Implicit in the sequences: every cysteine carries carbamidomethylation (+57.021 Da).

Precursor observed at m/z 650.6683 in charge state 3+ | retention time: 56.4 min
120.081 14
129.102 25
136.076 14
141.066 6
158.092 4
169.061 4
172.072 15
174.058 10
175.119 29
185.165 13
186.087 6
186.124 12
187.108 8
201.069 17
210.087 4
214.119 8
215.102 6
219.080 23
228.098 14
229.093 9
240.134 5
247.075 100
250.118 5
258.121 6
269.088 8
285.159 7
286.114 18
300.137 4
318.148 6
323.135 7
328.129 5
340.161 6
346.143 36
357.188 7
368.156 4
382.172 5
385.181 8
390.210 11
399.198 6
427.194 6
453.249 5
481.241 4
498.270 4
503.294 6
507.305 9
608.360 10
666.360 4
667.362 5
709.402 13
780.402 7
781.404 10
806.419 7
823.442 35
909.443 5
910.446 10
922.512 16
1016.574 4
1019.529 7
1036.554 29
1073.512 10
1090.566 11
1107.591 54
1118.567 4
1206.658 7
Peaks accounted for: 175.12 y1+ +R, 507.31 y4+ +GFK, 709.40 y6+ +TT, 823.44 y7+ +N, 922.51 y8+ +V, 1036.55 y9+ +N, 1107.59 y10+ +A, 1206.66 y11+ +V, 247.08 b2+ +MD, 346.14 b3+ +V, 158.09 y1-NH3+, 806.42 y7-NH3+, 453.25 y8-NH3++, 1019.53 y9-NH3+, 1090.57 y10-NH3+, 328.13 b3-H2O+, 219.08 a2+, 318.15 a3+, 172.07 int(GN), 186.09 int(AN), 186.12 int(NV-CO), 187.11 int(DV-CO), 214.12 int(NV), 215.10 int(DV), 229.09 int(NN), 286.11 int(GNN), 385.18 int(GNNV), 399.20 int(IGNN), 120.08 immonium F
Leading candidate: MDVIGNNVANVNTTGFKR, confident, 99%
Mods: none
Monoisotopic mass: 1948.9789 Da
Intensity explained: 65%
Backbone bonds with an ion: 10 of 17
From protein: Flagellar hook protein FlgE (flgE, F7IUZ4)
Taxon: Treponema denticola
Observed mass: 1948.983 Da

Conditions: The origin of the sample is Treponema denticola ATCC 35405. Experimental condition: strain: ATCC 35405. The proteins had been digested by trypsin. Instrument = Q Exactive.